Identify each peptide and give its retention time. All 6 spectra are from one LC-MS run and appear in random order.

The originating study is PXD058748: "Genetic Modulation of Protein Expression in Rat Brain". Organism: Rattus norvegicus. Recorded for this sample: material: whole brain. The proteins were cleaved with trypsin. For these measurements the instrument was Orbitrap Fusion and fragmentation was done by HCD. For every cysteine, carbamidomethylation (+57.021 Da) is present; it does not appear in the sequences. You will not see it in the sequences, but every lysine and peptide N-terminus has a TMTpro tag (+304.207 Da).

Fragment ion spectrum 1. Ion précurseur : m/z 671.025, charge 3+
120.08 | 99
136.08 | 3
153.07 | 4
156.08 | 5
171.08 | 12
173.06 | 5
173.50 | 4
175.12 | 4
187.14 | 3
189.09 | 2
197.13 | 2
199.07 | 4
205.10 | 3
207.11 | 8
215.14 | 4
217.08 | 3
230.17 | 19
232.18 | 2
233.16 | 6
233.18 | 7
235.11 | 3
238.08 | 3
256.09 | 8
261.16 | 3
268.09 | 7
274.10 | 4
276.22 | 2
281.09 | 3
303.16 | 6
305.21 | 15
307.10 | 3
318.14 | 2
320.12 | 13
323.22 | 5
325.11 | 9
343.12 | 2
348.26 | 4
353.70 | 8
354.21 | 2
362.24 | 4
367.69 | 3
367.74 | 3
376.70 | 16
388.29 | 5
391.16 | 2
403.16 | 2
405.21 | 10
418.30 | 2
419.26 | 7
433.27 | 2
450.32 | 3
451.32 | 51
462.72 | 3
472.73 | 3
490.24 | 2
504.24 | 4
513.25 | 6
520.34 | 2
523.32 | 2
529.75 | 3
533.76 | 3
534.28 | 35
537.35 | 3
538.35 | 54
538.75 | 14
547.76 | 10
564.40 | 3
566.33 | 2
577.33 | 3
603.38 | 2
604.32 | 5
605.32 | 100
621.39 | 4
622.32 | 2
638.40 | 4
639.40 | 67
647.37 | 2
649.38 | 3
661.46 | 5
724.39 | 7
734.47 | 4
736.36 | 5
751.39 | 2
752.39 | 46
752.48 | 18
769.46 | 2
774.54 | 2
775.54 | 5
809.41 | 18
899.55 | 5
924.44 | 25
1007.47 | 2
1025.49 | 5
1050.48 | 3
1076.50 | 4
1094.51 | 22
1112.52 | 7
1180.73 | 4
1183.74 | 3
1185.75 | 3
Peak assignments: y1 +K at 451.32, y2 +S at 538.35, y3 +T at 639.40, y4 +L at 752.48, y5 +F at 899.55, b1 +G at 362.24, b2 +G at 419.26, b3 +D at 534.28, b4 +A at 605.32, b5 +F at 752.39, b6 +G at 809.41, b7 +D at 924.44, b8 +T at 1025.49, b9 +S at 1112.52, y2-H2O at 520.34, y3-H2O at 621.39, y4-H2O at 734.47, y4-H2O++ at 367.74, b8-H2O at 1007.47, b9-H2O at 1094.51, a4 at 577.33, a5 at 724.39, internal TS-H2O at 171.08, internal GD at 173.06, internal LT-CO at 187.14, internal TS at 189.09, internal LT-H2O at 197.13, internal DT-H2O at 199.07, internal FG at 205.10, internal SF-CO at 207.11, internal LT at 215.14, internal DT at 217.08, internal FL-CO at 233.16, internal SF at 235.11, internal GDT-H2O at 256.09, internal FL at 261.16, internal GDT at 274.10, internal FGD at 320.12, internal GDAF at 391.16, imm. F at 120.08, intact tag at 305.21
Best match: GGDAFGDTSFLTSK [99%]
RT: 75.7 min

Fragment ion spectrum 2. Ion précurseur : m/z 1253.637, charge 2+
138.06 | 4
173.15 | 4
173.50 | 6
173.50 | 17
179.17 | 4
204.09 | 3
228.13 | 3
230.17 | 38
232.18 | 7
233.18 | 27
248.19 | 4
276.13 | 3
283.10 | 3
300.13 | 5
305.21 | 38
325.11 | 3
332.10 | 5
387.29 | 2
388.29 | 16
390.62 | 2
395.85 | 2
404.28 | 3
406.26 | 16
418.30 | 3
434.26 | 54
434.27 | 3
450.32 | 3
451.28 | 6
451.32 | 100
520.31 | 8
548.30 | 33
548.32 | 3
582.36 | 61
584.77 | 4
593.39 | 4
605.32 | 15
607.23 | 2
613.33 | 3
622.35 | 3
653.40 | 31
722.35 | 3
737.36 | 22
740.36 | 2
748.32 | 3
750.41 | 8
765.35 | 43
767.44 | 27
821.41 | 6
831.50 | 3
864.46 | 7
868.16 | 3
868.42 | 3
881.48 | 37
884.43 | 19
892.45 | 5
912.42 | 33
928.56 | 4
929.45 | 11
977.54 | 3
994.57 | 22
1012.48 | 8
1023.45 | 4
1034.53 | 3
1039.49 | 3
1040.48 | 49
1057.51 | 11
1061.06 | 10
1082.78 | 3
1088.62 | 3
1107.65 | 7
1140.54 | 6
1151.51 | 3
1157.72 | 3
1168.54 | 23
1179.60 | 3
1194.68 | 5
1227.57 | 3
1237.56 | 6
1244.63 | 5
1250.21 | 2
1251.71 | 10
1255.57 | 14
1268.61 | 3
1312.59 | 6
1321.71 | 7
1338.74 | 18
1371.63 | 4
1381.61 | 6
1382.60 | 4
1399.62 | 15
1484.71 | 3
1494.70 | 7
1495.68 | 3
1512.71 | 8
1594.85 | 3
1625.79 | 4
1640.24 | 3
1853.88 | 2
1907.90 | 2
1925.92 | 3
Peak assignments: y1 +K at 451.32, y2 +M at 582.36, y3 +A at 653.40, y4 +N at 767.44, y5 +N at 881.48, y6 +L at 994.57, y7 +L at 1107.65, y8 +S at 1194.68, y9 +G at 1251.71, y10 +S at 1338.74, y12 +QQ at 1594.85, b1 +E at 434.26, b2 +N at 548.30, b3 +G at 605.32, b4 +C at 765.35, b5 +F at 912.42, b6 +Q at 1040.48, b7 +Q at 1168.54, b8 +S at 1255.57, b9 +G at 1312.59, b10 +S at 1399.62, b11 +L at 1512.71, b12 +L at 1625.79, b14 +NN at 1853.88, y4-NH3 at 750.41, y5-NH3 at 864.46, y6-NH3 at 977.54, y10-NH3 at 1321.71, b4-NH3 at 748.32, b6-NH3 at 1023.45, b7-NH3 at 1151.51, b8-H2O at 1237.56, b10-H2O at 1381.61, b10-NH3 at 1382.60, b11-H2O at 1494.70, b11-NH3 at 1495.68, b15-NH3 at 1907.90, a1 at 406.26, a2 at 520.31, a4 at 737.36, a5 at 884.43, a6 at 1012.48, a7 at 1140.54, a8 at 1227.57, a10 at 1371.63, a11 at 1484.71, prec-H2O++ at 1244.63, internal LN at 228.13, internal FQ at 276.13, internal NNA at 300.13, internal NGC at 332.10, intact tag at 305.21
Best match: ENGCFQQSGSLLNNAMK [99%]
RT: 66.2 min

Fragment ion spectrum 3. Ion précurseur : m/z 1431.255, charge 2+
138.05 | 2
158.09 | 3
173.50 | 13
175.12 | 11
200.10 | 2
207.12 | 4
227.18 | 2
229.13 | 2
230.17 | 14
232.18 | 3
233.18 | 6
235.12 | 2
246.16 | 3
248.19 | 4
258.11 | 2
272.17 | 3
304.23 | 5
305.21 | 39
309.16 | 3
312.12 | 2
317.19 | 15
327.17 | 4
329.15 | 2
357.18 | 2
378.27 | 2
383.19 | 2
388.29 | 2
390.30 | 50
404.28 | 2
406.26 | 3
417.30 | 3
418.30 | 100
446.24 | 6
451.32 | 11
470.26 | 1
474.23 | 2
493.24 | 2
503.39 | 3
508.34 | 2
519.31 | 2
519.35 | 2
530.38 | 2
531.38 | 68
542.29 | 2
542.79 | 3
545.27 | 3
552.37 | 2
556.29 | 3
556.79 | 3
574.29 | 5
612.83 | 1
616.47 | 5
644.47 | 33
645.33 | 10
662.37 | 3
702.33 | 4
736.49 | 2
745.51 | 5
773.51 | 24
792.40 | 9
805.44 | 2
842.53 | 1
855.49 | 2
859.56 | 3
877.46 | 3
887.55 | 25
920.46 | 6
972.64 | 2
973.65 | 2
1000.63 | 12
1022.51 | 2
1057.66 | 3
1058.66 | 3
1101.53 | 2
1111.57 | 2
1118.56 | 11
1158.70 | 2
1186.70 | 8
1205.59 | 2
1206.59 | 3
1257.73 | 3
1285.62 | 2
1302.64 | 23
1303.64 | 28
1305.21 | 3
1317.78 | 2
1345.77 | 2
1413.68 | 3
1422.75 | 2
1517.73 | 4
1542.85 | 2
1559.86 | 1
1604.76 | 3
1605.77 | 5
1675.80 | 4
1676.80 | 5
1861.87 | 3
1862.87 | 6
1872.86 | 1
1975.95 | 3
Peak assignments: y1 +R at 175.12, y2 +A at 246.16, y3 +A at 317.19, y4 +E at 446.24, y5 +Q at 574.29, y6 +A at 645.33, y7 +F at 792.40, y8 +Q at 920.46, y10 +PT at 1118.56, y11 +S at 1205.59, y12 +P at 1302.64, y14 +SQ at 1517.73, y15 +S at 1604.76, y16 +A at 1675.80, y18 +GE at 1861.87, b1 +I at 418.30, b2 +L at 531.38, b3 +L at 644.47, b4 +E at 773.51, b5 +N at 887.55, b6 +L at 1000.63, b7 +G at 1057.66, b8 +E at 1186.70, b9 +A at 1257.73, b12 +SSQ at 1559.86, y1-NH3 at 158.09, y2-NH3 at 229.13, y5-H2O at 556.29, y10-NH3 at 1101.53, y12-NH3 at 1285.62, y13-NH3 at 1413.68, b12-NH3 at 1542.85, a1 at 390.30, a2 at 503.39, a3 at 616.47, a4 at 745.51, a5 at 859.56, a6 at 972.64, a8 at 1158.70, prec-NH3++ at 1422.75, internal AQ at 200.10, internal LL at 227.18, internal QE at 258.11, internal PTQ-H2O at 309.16, internal PTQ at 327.17, internal AQE at 329.15, internal LEN at 357.18, internal PSPT at 383.19, internal LLEN at 470.26, internal PTQF at 474.23, internal PTQFA at 545.27, intact tag at 305.21, a6 isotope at 973.65, b7 isotope at 1058.66, y12 isotope at 1303.64, y15 isotope at 1605.77, y16 isotope at 1676.80
Best match: ILLENLGEASSQPSPTQFAQEAAR [99%]
RT: 91.5 min

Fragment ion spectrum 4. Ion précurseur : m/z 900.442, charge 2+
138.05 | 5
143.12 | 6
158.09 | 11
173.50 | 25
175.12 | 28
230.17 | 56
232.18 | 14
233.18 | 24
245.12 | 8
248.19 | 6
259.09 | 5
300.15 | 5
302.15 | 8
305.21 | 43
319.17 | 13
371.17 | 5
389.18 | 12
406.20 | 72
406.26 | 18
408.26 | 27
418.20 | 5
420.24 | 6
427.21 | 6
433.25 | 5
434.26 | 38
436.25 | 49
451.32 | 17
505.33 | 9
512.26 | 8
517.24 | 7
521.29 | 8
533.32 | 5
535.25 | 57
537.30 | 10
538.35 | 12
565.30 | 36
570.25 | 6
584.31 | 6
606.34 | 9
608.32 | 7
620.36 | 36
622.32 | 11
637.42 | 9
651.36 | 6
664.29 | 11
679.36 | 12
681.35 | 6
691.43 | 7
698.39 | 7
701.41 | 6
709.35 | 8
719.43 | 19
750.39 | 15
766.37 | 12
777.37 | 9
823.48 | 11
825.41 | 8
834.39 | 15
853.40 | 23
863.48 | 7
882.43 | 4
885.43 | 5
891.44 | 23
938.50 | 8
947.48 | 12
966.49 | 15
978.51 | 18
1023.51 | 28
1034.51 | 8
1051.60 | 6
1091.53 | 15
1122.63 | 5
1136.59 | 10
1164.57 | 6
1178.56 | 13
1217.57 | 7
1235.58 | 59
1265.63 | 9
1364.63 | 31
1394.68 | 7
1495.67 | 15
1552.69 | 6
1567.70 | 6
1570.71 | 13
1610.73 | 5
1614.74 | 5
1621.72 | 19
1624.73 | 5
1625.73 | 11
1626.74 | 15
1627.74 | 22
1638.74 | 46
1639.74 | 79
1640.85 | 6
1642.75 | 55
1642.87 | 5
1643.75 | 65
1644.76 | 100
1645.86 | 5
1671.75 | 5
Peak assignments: y1 +R at 175.12, y3 +GS at 319.17, y4 +S at 406.20, y5 +E at 535.25, y6 +E at 664.29, y7 +L at 777.37, y8 +G at 834.39, y9 +L at 947.48, y10 +S at 1034.51, y11 +G at 1091.53, y12 +S at 1178.56, y13 +G at 1235.58, y14 +E at 1364.63, b1 +M at 436.25, b2 +E at 565.30, b3 +G at 622.32, b4 +S at 709.35, b5 +G at 766.37, b6 +S at 853.40, b7 +L at 966.49, b8 +G at 1023.51, b9 +L at 1136.59, b10 +E at 1265.63, b11 +E at 1394.68, y1-NH3 at 158.09, y2-NH3 at 245.12, y3-NH3 at 302.15, y4-NH3 at 389.18, y5-H2O at 517.24, y13-H2O at 1217.57, a1 at 408.26, a2 at 537.30, a4 at 681.35, a6 at 825.41, prec-H2O++ at 891.44, internal GLE at 300.15, intact tag at 305.21
Best match: MEGSGSLGLEESGSR [99%]
RT: 36.8 min

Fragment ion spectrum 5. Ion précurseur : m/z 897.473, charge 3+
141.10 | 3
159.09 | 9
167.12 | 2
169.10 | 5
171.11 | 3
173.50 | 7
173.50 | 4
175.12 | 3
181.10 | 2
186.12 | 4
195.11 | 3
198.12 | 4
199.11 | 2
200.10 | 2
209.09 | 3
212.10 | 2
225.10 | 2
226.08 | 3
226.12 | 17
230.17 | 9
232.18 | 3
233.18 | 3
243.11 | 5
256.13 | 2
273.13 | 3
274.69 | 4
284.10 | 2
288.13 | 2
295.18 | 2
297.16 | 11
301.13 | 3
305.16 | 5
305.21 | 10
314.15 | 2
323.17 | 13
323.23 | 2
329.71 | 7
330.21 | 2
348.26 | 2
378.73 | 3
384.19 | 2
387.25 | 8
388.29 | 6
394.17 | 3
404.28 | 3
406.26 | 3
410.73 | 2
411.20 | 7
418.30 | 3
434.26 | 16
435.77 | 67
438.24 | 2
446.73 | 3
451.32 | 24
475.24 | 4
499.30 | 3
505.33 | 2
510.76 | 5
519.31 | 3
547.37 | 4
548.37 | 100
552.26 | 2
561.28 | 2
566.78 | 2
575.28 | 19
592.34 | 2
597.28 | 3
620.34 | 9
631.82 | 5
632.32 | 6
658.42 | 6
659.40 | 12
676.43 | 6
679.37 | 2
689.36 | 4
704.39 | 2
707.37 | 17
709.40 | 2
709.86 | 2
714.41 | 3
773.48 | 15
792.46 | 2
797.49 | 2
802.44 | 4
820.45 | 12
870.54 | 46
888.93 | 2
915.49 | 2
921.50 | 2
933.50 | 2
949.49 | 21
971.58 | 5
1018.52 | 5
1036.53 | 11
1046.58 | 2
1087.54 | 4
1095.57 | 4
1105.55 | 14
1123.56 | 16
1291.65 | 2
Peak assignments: y1 +K at 451.32, y2 +P at 548.37, y2++ at 274.69, y3 +Q at 676.43, y4 +P at 773.48, y4++ at 387.25, y5 +P at 870.54, y5++ at 435.77, y6 +T at 971.58, b1 +E at 434.26, b2 +W at 620.34, b3 +S at 707.37, b4 +L at 820.45, b5 +E at 949.49, b6 +S at 1036.53, b7 +S at 1123.56, b9 +PA at 1291.65, y3-H2O at 658.42, y3-NH3 at 659.40, y3-NH3++ at 330.21, y4-NH3++ at 378.73, b3-H2O at 689.36, b4-H2O at 802.44, b6-H2O at 1018.52, b7-H2O at 1105.55, a1 at 406.26, a2 at 592.34, a3 at 679.37, a4 at 792.46, a5 at 921.50, a7 at 1095.57, internal PA-CO at 141.10, internal PP-CO at 167.12, internal PA at 169.10, internal TP-CO at 171.11, internal TP-H2O at 181.10, internal PP at 195.11, internal PQ-CO at 198.12, internal TP at 199.11, internal AQ at 200.10, internal PQ at 226.12, internal QN at 243.11, internal SPA at 256.13, internal NW-CO at 273.13, internal WT at 288.13, internal PAQ at 297.16, internal NW at 301.13, internal AQN at 314.15, internal PPQ at 323.17, internal SPAQ at 384.19, internal PAQN at 411.20, internal PAQNW at 597.28, imm. W at 159.09, intact tag at 305.21
Best match: EWSLESSPAQNWTPPQPK [99%]
RT: 82.2 min

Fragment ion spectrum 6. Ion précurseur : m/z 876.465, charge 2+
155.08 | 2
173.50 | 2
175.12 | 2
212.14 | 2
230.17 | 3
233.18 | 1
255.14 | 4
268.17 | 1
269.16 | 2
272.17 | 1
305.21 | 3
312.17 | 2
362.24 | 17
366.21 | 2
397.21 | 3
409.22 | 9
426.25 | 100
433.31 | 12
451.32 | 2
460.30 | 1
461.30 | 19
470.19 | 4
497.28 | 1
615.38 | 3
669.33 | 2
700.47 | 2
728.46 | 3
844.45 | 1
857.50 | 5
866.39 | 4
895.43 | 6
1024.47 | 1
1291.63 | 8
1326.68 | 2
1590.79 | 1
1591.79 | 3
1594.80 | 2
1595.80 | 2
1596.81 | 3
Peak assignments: y1 +R at 175.12, y2 +P at 272.17, y4 +PG at 426.25, y6 +QD at 669.33, y8 +PE at 895.43, y9 +E at 1024.47, y12 +PGI at 1291.63, b1 +G at 362.24, b2 +V at 461.30, b4 +PG at 615.38, b5 +I at 728.46, b6 +E at 857.50, b10 at 1326.68, y2-NH3 at 255.14, y3-NH3 at 312.17, y4-NH3 at 409.22, a2 at 433.31, a5 at 700.47, internal PG at 155.08, internal PGI at 268.17, internal PGIE at 397.21, internal PEQD at 470.19, intact tag at 305.21
Best match: GVPGIEPEQDPGPR [99%]
RT: 39.3 min